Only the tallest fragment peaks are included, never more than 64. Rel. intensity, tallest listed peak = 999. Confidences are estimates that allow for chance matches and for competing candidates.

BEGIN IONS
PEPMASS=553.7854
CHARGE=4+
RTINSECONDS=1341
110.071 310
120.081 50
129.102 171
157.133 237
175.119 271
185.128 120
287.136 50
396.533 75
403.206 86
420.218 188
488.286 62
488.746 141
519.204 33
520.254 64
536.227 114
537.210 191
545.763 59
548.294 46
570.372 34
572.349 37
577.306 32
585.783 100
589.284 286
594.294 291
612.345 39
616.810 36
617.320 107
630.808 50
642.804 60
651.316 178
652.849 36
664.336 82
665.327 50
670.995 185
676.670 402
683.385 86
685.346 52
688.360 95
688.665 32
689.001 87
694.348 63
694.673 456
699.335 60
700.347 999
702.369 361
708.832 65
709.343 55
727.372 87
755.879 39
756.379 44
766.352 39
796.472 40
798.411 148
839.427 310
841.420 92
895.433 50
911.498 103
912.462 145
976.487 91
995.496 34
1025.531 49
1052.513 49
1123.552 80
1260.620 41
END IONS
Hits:
* IALRINDDNPNHHLWNNR (prob. 0.99)
Modifications: none
Theoretical neutral mass: 2211.1046 Da
Explained intensity: 61%
Bond coverage: 12 of 17
Species: Akkermansia muciniphila
Order not fixed by the main ion series: L3-D7
Peak identities: imm(H) (110.07); a2 (157.13); y1 (175.12); b2 (185.13); y9^3 (396.53); y3 (403.21); y6^2 (420.22); y7^2 (488.75); y8^2 (545.76); y9-NH3^2 (585.78); y4 (589.28); y9^2 (594.29); y10-NH3^2 (642.80); y10^2 (651.32); y16^3 (676.67); y5-NH3 (685.35); y17^3 (700.35); y5 (702.37); y11^2 (708.83); b13^2 (755.88); b13^2+i (756.38); b7 (796.47); y6 (839.43); b8 (911.50); y7 (976.49); b9 (1025.53)

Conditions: The sample comes from Akkermansia muciniphila ATCC BAA-835. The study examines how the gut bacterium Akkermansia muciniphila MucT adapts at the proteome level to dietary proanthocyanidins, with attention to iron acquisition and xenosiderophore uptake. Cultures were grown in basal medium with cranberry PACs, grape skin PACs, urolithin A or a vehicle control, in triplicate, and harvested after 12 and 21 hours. The sample: strain: MucT (ATCC BAA-835); material: cells; medium: basal medium; treatment: vehicle control; time: 12 h. The protease here was trypsin. MS/MS on Orbitrap Exploris 480, fragmentation by HCD.